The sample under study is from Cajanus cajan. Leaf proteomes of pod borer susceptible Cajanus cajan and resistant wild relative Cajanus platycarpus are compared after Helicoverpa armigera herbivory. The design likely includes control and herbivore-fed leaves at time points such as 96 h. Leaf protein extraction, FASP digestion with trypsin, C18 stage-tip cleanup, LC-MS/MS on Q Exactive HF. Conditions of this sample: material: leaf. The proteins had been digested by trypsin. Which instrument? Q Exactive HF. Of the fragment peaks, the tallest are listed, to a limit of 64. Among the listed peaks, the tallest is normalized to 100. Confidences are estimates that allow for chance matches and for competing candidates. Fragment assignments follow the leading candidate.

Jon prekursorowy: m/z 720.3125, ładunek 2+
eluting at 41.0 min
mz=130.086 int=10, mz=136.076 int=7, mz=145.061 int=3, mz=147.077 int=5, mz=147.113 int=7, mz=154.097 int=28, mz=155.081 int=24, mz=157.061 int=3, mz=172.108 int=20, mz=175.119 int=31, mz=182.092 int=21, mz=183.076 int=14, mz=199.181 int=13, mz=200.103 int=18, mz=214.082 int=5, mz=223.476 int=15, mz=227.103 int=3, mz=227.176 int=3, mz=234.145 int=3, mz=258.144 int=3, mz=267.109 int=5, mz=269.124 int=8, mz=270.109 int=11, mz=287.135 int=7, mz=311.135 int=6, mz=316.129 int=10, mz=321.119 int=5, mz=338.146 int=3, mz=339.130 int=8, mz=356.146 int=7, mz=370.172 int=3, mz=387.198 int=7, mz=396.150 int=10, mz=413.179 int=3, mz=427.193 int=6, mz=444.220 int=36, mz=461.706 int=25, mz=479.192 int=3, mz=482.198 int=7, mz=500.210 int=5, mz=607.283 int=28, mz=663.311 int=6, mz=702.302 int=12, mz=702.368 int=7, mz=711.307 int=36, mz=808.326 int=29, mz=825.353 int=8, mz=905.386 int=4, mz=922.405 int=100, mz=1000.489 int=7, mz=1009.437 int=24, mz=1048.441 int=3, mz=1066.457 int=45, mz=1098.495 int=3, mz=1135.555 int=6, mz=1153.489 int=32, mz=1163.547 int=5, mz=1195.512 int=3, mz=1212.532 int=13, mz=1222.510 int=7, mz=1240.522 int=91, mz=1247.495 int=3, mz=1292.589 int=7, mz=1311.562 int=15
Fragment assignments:
175.119	y1 +R
387.198	y3 +PD
444.220	y4 +G
607.283	y5 +Y
825.353	y6 +W[Dioxidation]
413.179	y6++
922.405	y7 +P
461.706	y7++
1009.437	y8 +S
1066.457	y9 +G
1153.489	y10 +S
1240.522	y11 +S
1311.562	y12 +A
200.103	b2 +QA
287.135	b3 +S
370.172	y3-NH3
427.193	y4-NH3
808.326	y6-NH3
905.386	y7-NH3
1048.441	y9-H2O
1222.510	y11-H2O
182.092	b2-H2O
183.076	b2-NH3
269.124	b3-H2O
270.109	b3-NH3
500.210	b6-H2O
1247.495	b12-H2O
172.108	a2
711.307	precursor-H2O++
145.061	internal-SG
155.081	internal-GP
316.129	internal-PW[Dioxidation]
479.192	internal-PW[Dioxidation]Y
136.076	imm Y
What it could be:
1. QASSGSPW[Dioxidation]YGPDR 0.90
Matched intensity: 76% | Bond coverage: 11 of 12 | Neutral mass: 1438.610 Da | Order taken from the database: P11-D12